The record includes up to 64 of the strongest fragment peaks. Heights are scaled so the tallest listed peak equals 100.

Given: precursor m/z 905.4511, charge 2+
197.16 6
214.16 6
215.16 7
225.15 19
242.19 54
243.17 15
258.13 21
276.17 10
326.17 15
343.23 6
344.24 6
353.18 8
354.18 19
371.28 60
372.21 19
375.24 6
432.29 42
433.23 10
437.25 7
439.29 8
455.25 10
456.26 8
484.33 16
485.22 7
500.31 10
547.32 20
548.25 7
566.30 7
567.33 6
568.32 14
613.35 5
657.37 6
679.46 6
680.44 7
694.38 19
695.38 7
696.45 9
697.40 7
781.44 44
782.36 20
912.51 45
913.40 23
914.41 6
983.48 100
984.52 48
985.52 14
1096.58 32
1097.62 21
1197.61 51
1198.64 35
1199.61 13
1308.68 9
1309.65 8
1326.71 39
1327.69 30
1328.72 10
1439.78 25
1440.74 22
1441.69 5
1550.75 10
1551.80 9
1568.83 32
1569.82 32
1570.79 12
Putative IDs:
* LQELETIAMSFDGVEK	0.99
Modified residues: none
Calculated monoisotopic mass: 1808.8866 Da
Intensity explained: 82%
Backbone bonds with an ion: 13 of 15
Neutral mass: 1808.888 Da
Interpreted peaks:
276.17: y2 +EK
375.24: y3 +V
432.29: y4 +G
547.32: y5 +D
694.38: y6 +F
781.44: y7 +S
912.51: y8 +M
983.48: y9 +A
1096.58: y10 +I
1197.61: y11 +T
1326.71: y12 +E
1439.78: y13 +L
1568.83: y14 +E
242.19: b2 +LQ
371.28: b3 +E
484.33: b4 +L
613.35: b5 +E
258.13: y2-H2O
1308.68: y12-H2O
1550.75: y14-H2O
225.15: b2-NH3
353.18: b3-H2O
354.18: b3-NH3
696.45: b6-H2O
214.16: a2
343.23: a3
372.21: b3 isotope
433.23: y4 isotope
485.22: b4 isotope
548.25: y5 isotope
695.38: y6 isotope
782.36: y7 isotope
913.40: y8 isotope
984.52: y9 isotope
1097.62: y10 isotope
1198.64: y11 isotope
1327.69: y12 isotope
1440.74: y13 isotope
1569.82: y14 isotope

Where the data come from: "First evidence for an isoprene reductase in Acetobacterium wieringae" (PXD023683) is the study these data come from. Experimental condition: organism: enrichment culture (Acetobacterium wieringae and Comamonas sp.); material: cells; medium: H2/bicarbonate minimal medium; treatment: no isoprene; time: 10 days. Digest: trypsin. Instrument: Orbitrap Fusion Lumos (fragmentation by HCD). Expect fragment mass errors of up to 0.5 m/z.